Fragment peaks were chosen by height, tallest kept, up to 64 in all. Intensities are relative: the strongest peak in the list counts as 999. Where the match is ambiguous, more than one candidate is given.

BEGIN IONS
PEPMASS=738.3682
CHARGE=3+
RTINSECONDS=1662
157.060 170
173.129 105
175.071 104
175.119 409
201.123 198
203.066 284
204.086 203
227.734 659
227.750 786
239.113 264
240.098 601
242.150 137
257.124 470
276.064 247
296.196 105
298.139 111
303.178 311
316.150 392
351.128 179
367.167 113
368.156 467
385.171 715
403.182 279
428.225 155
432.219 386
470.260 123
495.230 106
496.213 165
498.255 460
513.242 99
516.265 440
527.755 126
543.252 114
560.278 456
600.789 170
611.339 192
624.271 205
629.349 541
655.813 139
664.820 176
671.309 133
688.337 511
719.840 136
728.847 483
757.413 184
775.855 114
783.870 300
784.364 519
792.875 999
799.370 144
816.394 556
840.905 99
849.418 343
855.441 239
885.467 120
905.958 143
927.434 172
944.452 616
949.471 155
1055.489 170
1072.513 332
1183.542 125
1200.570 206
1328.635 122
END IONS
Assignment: SDLSLIQQQQQQQQQEQR
Reliability: confident
Other candidates: none found
Chemical formula: C89H149N31O35; Calculated monoisotopic mass: 2212.0832 Da; Precursor error: -0.2 ppm; Explained intensity: 73%; Bonds covered: 16 of 17; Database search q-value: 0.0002; Order taken from the database: S1-D2
Annotation: 173.129 (internal LS-CO), 175.071 (a2), 175.119 (y1), 201.123 (internal LS), 203.066 (b2), 242.150 (internal IQ), 257.124 (internal QQ), 298.139 (b3-H2O), 303.178 (y2), 316.150 (b3), 385.171 (b4-H2O), 403.182 (b4), 432.219 (y3), 498.255 (b5-H2O), 513.242 (internal QQQQ), 516.265 (b5), 527.755 (y8-H2O^2+), 543.252 (y4-NH3), 560.278 (y4), 600.789 (y9^2+), 611.339 (b6-H2O), 629.349 (b6), 655.813 (y10-H2O^2+), 664.820 (y10^2+), 671.309 (y5-NH3), 688.337 (y5), 719.840 (y11-H2O^2+), 728.847 (y11^2+), 757.413 (b7), 783.870 (y12-H2O^2+), 784.364 (y12-NH3^2+), 792.875 (y12^2+), 799.370 (y6-NH3), 816.394 (y6), 840.905 (y13-NH3^2+), 849.418 (y13^2+), 885.467 (b8), 905.958 (y14^2+), 927.434 (y7-NH3), 944.452 (y7), 949.471 (y15^2+), 1055.489 (y8-NH3), 1072.513 (y8), 1183.542 (y9-NH3), 1200.570 (y9), 1328.635 (y10)

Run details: Digestion of the proteins employed trypsin. Fragmented by HCD.